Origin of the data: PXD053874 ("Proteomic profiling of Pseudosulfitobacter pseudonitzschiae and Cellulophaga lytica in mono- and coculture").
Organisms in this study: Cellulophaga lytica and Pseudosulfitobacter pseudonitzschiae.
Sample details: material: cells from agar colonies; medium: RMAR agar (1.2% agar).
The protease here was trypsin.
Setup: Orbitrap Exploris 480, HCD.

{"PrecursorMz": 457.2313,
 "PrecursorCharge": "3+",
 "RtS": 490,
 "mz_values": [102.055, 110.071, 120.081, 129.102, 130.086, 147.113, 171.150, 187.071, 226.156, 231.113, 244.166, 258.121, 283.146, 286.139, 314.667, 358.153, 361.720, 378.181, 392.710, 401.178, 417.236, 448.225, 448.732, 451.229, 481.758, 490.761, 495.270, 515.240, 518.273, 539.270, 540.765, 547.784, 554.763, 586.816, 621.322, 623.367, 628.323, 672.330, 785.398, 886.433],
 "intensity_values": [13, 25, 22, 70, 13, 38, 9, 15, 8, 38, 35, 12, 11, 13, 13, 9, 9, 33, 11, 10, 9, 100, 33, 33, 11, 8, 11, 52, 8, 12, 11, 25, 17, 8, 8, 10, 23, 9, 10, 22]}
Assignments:
* 147.113 = y1 +K
* 244.166 = y2 +P
* 495.270 = y4 +NH
* 623.367 = y5 +K
* 361.720 = y6++ +V
* 490.761 = y8++ +EE
* 547.784 = y9++ +N
* 621.322 = y10++ +F
* 129.102 = y1-H2O
* 130.086 = y1-NH3
* 226.156 = y2-H2O
* 417.236 = y7-H2O++
* 481.758 = y8-H2O++
* 539.270 = y9-NH3++
* 258.121 = b2-H2O
* 554.763 = b9-H2O++
* 451.229 = parent-H2O+++
* 102.055 = imm. E
* 110.071 = imm. H
* 120.081 = imm. F
Proposed peptide: QFNEEVKNHPK
Probability: 0.90
Next best: n/a
Calculated mass: 1368.6786 Da | Matched intensity: 47% | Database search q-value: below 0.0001 | Protein match: Adenosylmethionine-8-amino-7-oxononanoate aminotransferase (bioA, F0RER0) | Protein positions: 337-347 | Residues the ladder does not order: N8-H9